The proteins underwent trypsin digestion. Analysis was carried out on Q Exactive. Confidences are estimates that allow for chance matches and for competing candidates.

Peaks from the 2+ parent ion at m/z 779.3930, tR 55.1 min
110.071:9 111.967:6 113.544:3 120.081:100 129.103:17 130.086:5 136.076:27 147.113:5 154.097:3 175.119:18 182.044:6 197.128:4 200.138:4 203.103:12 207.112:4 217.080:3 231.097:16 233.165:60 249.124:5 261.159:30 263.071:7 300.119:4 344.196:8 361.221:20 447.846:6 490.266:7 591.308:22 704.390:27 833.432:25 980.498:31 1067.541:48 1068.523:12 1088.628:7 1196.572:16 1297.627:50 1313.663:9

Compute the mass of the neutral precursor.
The calculation (m/z − 1.00728) × 2 returns 1556.771 Da.

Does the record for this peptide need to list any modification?
No, there is none to report.

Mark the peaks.
* 175.119 = y1+
* 361.221 = y3+
* 490.266 = y4+
* 591.308 = y5+
* 704.390 = y6+
* 833.432 = y7+
* 980.498 = y8+
* 1067.541 = y9+
* 1196.572 = y10+
* 1297.627 = y11+
* 261.159 = b2+
* 1068.523 = b9+
* 344.196 = b3-H2O+
* 233.165 = a2+
* 203.103 = internal-TE-CO
* 217.080 = internal-ES
* 231.097 = internal-TE
* 249.124 = internal-FT
* 120.081 = immonium F

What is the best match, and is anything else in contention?
LFTESFELTESVR [99%]

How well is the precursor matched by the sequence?
That is an error of -0.5 ppm, since the calculated m/z is 779.3934.

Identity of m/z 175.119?
The ion y1+ gives the peak at m/z 175.119; it corresponds to the last residue (R), charge 1+.

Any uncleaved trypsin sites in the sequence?
None.